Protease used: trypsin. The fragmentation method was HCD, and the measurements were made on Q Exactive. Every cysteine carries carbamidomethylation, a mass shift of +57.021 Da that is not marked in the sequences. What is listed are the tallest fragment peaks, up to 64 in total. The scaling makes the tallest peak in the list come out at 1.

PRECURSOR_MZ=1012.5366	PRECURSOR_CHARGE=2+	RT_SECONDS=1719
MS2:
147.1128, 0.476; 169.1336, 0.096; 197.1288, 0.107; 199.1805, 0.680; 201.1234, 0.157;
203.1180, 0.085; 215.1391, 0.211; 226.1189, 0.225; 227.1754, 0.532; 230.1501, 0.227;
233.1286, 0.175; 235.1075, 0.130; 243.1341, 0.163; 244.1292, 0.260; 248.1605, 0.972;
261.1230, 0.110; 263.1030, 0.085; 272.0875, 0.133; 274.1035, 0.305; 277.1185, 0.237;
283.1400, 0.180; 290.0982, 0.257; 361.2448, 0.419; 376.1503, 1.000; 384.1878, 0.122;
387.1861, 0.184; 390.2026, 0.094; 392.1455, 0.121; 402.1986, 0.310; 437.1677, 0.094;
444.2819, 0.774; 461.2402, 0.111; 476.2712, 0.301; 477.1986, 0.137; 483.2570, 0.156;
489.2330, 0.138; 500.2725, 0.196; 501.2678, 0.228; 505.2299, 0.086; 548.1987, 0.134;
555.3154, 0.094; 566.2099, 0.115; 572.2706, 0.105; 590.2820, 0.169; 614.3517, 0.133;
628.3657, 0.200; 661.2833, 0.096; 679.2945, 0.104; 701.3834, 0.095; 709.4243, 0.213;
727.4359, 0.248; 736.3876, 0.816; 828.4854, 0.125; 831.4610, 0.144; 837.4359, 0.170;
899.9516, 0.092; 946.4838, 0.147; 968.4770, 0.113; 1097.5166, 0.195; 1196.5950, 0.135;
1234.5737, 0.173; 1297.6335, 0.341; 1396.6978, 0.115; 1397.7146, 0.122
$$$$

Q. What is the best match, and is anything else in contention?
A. ILTGDKVTVEMTPYDLTK
Match probability: 99%

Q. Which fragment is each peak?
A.
- 147.11: y(1)
- 248.16: y(2)
- 361.24: y(3)
- 476.27: y(4)
- 736.39: y(6)
- 837.44: y(7)
- 968.48: y(8)
- 1097.52: y(9)
- 1196.60: y(10)
- 1297.63: y(11)
- 1396.70: y(12)
- 227.18: b(2)
- 500.27: b(5)
- 628.37: b(6)
- 727.44: b(7)
- 828.49: b(8)
- 230.15: y(2)-H2O
- 590.28: y(10)-NH3 2+
- 709.42: b(7)-H2O
- 199.18: a(2)
- 197.13: LT-H2O internal
- 201.12: VT internal
- 215.14: LT internal
- 233.13: PY-CO internal
- 244.13: DK internal
- 261.12: PY internal
- 274.10: TGD internal
- 376.15: PYD internal
- 387.19: LTGD internal
- 402.20: TGDK internal
- 477.20: TPYD internal
- 489.23: PYDL internal
Apparently also in the isolation window: SSDFELLCQDGTTQPVTK (2+), giving b(3) 290.10, b(4) 437.17, y(4) 444.28, b(5) 566.21, b(6) 679.29, y(8) 831.46, y(9) 946.48, y(11) 1234.57